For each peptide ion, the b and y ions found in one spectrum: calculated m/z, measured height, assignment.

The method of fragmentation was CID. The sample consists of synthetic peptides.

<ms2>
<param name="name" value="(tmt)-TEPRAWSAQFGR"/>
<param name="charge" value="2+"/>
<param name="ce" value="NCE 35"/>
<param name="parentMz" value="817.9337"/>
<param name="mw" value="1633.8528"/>
<mass_to_charge>331.22 379.21 460.26 461.73 507.27 539.78 564.80 578.30 588.31 628.83 652.83 665.34 702.37 713.41 730.88 784.45 851.42 922.45 970.53 1128.60 1175.61 1256.66 1403.73 1460.75</mass_to_charge>
<ab>50 10 290 40 10 10 10 20 999 90 20 40 40 50 80 30 60 110 20 20 240 40 20 100</ab>
<ann>"b1" "y3" "b2" "y8(2+)" "y4" "y9(2+)" "b8(2+)" "y5" "y10(2+)" "b9(2+)" "y11(2+)" "y6" "b10(2+)" "b4" "b11(2+)" "b5" "y7" "y8" "b6" "b8" "y10" "b9" "b10" "b11"</ann>
</ms2>

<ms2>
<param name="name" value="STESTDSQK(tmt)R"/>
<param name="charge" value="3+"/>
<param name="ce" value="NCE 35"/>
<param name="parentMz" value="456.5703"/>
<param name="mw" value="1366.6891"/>
<mass_to_charge>189.09 318.13 330.72 374.24 405.16 431.75 482.27 525.79 590.31 621.24 640.84</mass_to_charge>
<ab>170 30 10 230 20 100 160 410 999 10 20</ab>
<ann>"b2" "b3" "y3(2+)" "y4(2+)" "b4" "y5(2+)" "y6(2+)" "y7(2+)" "y8(2+)" "b6" "y9(2+)"</ann>
</ms2>

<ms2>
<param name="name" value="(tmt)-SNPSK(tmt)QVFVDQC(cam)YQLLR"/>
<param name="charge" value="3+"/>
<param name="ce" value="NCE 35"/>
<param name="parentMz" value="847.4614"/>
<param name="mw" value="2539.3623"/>
<mass_to_charge>288.20 317.20 401.29 431.25 486.80 529.35 550.83 600.36 615.33 671.33 673.90 692.41 723.43 780.94 852.44 924.99 963.53 972.59 980.50 1007.04 1055.57 1070.55 1095.53 1100.65 1112.59 1127.09 1183.63 1194.59 1199.71 1341.66 1346.78 1440.73 1560.88 1568.79</mass_to_charge>
<ab>20 30 10 90 130 30 210 440 30 20 260 60 220 999 30 80 90 20 390 60 220 160 170 30 130 140 270 190 20 160 10 40 10 20</ab>
<ann>"y2" "b1" "y3" "b2" "b5(2+)" "y4" "b6(2+)" "b7(2+)" "b4" "y10(2+)" "b8(2+)" "y5" "b9(2+)" "b10(2+)" "y6" "b12(2+)" "y13(2+)" "b5" "y7" "y14(2+)" "y15(2+)" "b14(2+)" "y8" "b6" "y16(2+)" "b15(2+)" "b16(2+)" "y9" "b7" "y10" "b8" "y11" "b10" "y12"</ann>
</ms2>

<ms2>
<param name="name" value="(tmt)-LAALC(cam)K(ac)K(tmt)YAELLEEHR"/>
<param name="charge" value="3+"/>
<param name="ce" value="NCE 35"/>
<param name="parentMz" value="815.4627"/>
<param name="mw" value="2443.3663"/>
<mass_to_charge>285.64 312.18 342.18 343.25 398.72 414.29 441.22 463.24 464.78 485.33 498.76 570.26 580.29 598.41 643.41 683.35 724.94 758.44 758.92 760.46 796.43 824.98 843.97 881.52 923.99 925.47 928.55 938.06 980.53 996.51 1002.58 1016.05 1051.57 1067.11 1135.63 1159.57 1285.81 1448.87 1516.83 1519.91 1648.95</mass_to_charge>
<ab>20 270 20 220 20 160 100 20 50 160 20 90 20 130 370 100 140 170 330 410 210 609 70 539 170 130 190 999 90 150 679 110 450 999 360 290 40 10 20 20 20</ab>
<ann>"y4(2+)" "y2" "y5(2+)" "b1" "y6(2+)" "b2" "y3" "y7(2+)" "b6(2+)" "b3" "y8(2+)" "y4" "y9(2+)" "b4" "b7(2+)" "y5" "b8(2+)" "b5" "y10(2+)" "b9(2+)" "y6" "b10(2+)" "y11(2+)" "b11(2+)" "y12(2+)" "y7" "b6" "b12(2+)" "y13(2+)" "y8" "b13(2+)" "y14(2+)" "y15(2+)" "b14(2+)" "b15(2+)" "y9" "b7" "b8" "y10" "b9" "b10"</ann>
</ms2>

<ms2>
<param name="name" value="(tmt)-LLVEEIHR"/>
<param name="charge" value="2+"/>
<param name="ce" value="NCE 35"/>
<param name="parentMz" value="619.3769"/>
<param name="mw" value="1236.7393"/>
<mass_to_charge>175.12 312.18 342.18 343.25 391.71 425.26 448.25 456.34 532.32 554.30 555.41 683.35 684.45 782.42 813.49 895.50 926.58 1063.63</mass_to_charge>
<ab>40 90 30 320 20 450 40 340 230 999 490 180 450 320 719 480 849 340</ab>
<ann>"y1" "y2" "y5(2+)" "b1" "y6(2+)" "y3" "y7(2+)" "b2" "b7(2+)" "y4" "b3" "y5" "b4" "y6" "b5" "y7" "b6" "b7"</ann>
</ms2>

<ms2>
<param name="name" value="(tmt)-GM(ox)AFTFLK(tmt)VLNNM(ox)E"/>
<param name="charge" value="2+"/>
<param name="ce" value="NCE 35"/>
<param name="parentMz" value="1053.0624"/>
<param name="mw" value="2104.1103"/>
<mass_to_charge>685.90 735.33 791.98 836.45 849.00 906.02 979.54 1013.53 1671.90</mass_to_charge>
<ab>500 500 999 999 999 749 999 500 250</ab>
<ann>"b8(2+)" "y6" "b10(2+)" "y12(2+)" "b11(2+)" "b12(2+)" "b13(2+)" "b7" "y12"</ann>
</ms2>

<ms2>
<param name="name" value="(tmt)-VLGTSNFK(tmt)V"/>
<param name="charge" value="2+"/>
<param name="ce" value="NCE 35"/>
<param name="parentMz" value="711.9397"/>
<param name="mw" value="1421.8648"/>
<mass_to_charge>329.24 442.32 475.34 491.28 499.34 547.82 600.39 622.41 653.40 687.42 736.46 801.47 823.49 924.54 948.54 981.56 1094.64</mass_to_charge>
<ab>480 310 160 10 140 30 150 120 999 80 120 100 200 160 80 629 739</ab>
<ann>"b1" "b2" "y2" "y7(2+)" "b3" "y8(2+)" "b4" "y3" "b8(2+)" "b5" "y4" "b6" "y5" "y6" "b7" "y7" "y8"</ann>
</ms2>

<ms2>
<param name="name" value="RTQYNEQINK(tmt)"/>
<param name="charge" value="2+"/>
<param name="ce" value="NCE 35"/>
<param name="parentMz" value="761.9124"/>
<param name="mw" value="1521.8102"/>
<mass_to_charge>376.28 386.21 490.32 517.26 549.28 569.31 574.28 603.40 663.32 683.86 731.46 792.36 860.50 920.42 974.55 1033.51 1137.61 1147.55 1265.67 1366.72</mass_to_charge>
<ab>254 54 145 54 18 36 18 91 109 309 999 363 73 36 54 54 36 164 54 381</ab>
<ann>"y1" "b3" "y2" "b8(2+)" "b4" "y7(2+)" "b9(2+)" "y3" "b5" "y9(2+)" "y4" "b6" "y5" "b7" "y6" "b8" "y7" "b9" "y8" "y9"</ann>
</ms2>

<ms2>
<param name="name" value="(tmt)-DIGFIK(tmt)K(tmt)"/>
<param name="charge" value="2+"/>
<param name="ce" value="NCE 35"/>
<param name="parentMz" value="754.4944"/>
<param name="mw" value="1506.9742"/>
<mass_to_charge>345.20 376.28 458.28 497.35 515.30 525.86 566.86 582.40 662.37 733.53 775.46 846.62 993.69 1050.71 1132.71 1163.79</mass_to_charge>
<ab>160 130 60 30 50 70 60 999 100 130 60 80 50 180 60 110</ab>
<ann>"b1" "y1" "b2" "y4(2+)" "b3" "y5(2+)" "b6(2+)" "y6(2+)" "b4" "y2" "b5" "y3" "y4" "y5" "b6" "y6"</ann>
</ms2>

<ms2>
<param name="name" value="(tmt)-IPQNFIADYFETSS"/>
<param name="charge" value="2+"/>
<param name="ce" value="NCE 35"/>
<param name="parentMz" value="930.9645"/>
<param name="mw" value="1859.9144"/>
<mass_to_charge>294.13 343.25 423.17 440.31 568.37 570.24 682.41 733.30 829.48 848.33 919.37 942.56 1013.60 1032.45 1128.63 1291.69 1293.56 1438.76 1518.67 1567.80</mass_to_charge>
<ab>120 999 120 80 80 200 160 200 639 240 120 599 440 320 479 719 240 360 639 200</ab>
<ann>"y3" "b1" "y4" "b2" "b3" "y5" "b4" "y6" "b5" "y7" "y8" "b6" "b7" "y9" "b8" "b9" "y11" "b10" "y13" "b11"</ann>
</ms2>

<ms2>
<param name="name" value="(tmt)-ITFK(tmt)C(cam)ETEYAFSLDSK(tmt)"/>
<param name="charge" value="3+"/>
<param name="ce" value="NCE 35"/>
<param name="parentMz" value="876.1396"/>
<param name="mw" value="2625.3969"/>
<mass_to_charge>343.25 376.28 444.30 463.31 474.82 554.83 578.33 580.31 591.37 619.35 669.88 691.42 734.40 778.45 815.93 839.90 851.45 924.98 925.52 948.63 968.50 996.56 1018.52 1025.04 1082.56 1092.06 1108.66 1126.07 1142.58 1159.62 1237.70 1288.66 1338.75 1389.71 1467.79 1518.75 1630.86 1678.78 1701.89</mass_to_charge>
<ab>110 150 40 579 180 40 210 20 20 230 80 170 539 380 959 90 759 350 619 20 420 220 50 70 999 50 10 90 280 140 180 50 20 60 30 20 10 10 20</ab>
<ann>"b1" "y1" "b2" "y2" "b4(2+)" "b5(2+)" "y3" "y8(2+)" "b3" "b6(2+)" "b7(2+)" "y4" "b8(2+)" "y5" "b9(2+)" "y12(2+)" "b10(2+)" "b11(2+)" "y6" "b4" "b12(2+)" "y7" "y13(2+)" "b13(2+)" "b14(2+)" "y14(2+)" "b5" "b15(2+)" "y15(2+)" "y8" "b6" "y9" "b7" "y10" "b8" "y11" "b9" "y12" "b10"</ann>
</ms2>